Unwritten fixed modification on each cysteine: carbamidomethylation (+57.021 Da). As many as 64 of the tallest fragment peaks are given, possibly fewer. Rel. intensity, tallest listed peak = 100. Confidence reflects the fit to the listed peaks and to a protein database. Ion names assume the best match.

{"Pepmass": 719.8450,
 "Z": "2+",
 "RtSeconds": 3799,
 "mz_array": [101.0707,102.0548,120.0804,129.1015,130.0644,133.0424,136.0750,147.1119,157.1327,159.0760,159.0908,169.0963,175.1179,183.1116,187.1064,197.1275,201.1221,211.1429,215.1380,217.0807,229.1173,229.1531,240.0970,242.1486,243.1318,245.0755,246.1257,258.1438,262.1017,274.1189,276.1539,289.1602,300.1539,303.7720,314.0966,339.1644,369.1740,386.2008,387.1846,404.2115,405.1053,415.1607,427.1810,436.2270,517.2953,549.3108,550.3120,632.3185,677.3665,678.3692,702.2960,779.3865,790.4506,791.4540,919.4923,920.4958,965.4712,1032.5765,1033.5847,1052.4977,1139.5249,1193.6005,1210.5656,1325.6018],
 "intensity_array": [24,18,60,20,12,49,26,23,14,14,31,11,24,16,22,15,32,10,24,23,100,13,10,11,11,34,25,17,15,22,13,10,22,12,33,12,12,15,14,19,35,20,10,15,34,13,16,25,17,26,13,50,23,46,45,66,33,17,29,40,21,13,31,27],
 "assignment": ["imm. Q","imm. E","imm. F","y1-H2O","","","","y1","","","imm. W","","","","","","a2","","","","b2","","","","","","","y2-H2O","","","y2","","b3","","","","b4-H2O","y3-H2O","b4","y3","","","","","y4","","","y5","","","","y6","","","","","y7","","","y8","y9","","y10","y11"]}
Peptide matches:
#1 IDASSWFDLQEK (almost certain, 99%)
Mods: none | Calculated mass: 1437.6776 Da | Explained intensity: 44% | Backbone bonds with an ion: 11 of 11 | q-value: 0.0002 | Specificity: one end was not made by the enzyme

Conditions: The biological source of the sample is Actinia fragacea. Sample conditions: extract: SDT buffer protein extract, trypsin digest. enzyme=trypsin. For these measurements the instrument was Q Exactive HF.